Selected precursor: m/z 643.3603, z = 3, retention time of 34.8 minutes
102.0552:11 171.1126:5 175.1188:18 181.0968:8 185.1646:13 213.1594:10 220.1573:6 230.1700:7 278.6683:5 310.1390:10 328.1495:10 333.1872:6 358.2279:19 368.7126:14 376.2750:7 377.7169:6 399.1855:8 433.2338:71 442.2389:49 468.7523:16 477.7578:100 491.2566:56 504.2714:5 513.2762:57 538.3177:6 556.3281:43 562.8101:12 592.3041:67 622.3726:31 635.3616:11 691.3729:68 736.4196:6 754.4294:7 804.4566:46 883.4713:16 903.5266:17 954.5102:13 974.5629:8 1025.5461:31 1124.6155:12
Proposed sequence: [TMT6plex]-QPTPTEAAVLVTGTSAR (0.99)
Share of listed intensity explained: 56%; Bonds covered: 12 of 16; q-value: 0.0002; Protein's organism: Oceanidesulfovibrio marinus; Observed mass: 1927.059 Da; Stretches of unproven order: P2-T3, P4-T5, G13-T14, S15-A16
Interpreted peaks: y(1) 175.1188, y(3) 333.1872, y(5) 491.2566, y(6) 592.3041, y(7) 691.3729, y(8) 804.4566, y(9) 903.5266, y(10) 974.5629, b(1) 358.2279, b(3) 556.3281, b(5) 754.4294, b(6) 883.4713, b(7) 954.5102, b(8) 1025.5461, b(9) 1124.6155, b(3)-18 538.3177, b(5)-18 736.4196, internal-AV 171.1126, internal-VL-28 185.1646, internal-VL 213.1594, internal-PTE-18 310.1390, internal-PTE 328.1495, internal-PTEA 399.1855, Imm-E 102.0552, intact tag 230.1700

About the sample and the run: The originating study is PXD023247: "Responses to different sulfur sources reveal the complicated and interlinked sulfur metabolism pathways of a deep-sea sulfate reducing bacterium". Source organism: Oceanidesulfovibrio marinus. Sample details: run type: fraction series; strain: CS1; material: cells. The sample was digested using trypsin. Spectra were recorded on Q Exactive Plus using HCD fragmentation.